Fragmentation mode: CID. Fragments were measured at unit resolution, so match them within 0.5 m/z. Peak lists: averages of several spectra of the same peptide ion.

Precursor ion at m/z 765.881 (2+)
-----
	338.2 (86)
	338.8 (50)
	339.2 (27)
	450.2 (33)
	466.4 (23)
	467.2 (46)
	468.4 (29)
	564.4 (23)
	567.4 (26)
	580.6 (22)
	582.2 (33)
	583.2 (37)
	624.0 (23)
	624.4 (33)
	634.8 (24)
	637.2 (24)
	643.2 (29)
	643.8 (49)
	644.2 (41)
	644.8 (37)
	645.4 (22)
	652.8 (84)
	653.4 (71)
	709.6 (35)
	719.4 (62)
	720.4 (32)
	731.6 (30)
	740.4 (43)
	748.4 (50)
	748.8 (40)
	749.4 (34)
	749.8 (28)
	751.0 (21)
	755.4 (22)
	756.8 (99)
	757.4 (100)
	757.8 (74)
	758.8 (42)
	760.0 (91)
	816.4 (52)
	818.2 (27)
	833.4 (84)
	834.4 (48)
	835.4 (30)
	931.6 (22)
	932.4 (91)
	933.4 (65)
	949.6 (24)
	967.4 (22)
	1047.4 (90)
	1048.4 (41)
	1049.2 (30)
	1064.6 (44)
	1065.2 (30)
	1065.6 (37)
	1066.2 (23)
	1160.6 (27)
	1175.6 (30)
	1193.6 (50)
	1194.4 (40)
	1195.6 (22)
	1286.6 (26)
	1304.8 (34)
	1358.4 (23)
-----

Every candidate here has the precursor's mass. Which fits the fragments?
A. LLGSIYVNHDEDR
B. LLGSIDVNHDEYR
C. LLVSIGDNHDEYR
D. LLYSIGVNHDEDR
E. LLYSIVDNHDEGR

B. Compare the matched b and y ions: 7 for A, 17 for B, 12 for C, 3 for D and 3 for E.

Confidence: very strong, 99%
Assignments:
y2 338.2
b5-H2O 466.4
y3 467.2
y4 582.2
y10++ 624.4
y11++ 652.8
y12++ 709.6
y5 719.4
y5 isotope 720.4
prec-H2O++ 756.8
y6 833.4
y6 isotope 834.4
b9-H2O 931.6
y7 932.4
y7 isotope 933.4
b9 949.6
y8 1047.4
y8 isotope 1048.4
b10 1064.6
y9 1160.6
b11-H2O 1175.6
b11 1193.6
b11 isotope 1194.4
y11-H2O 1286.6
y11 1304.8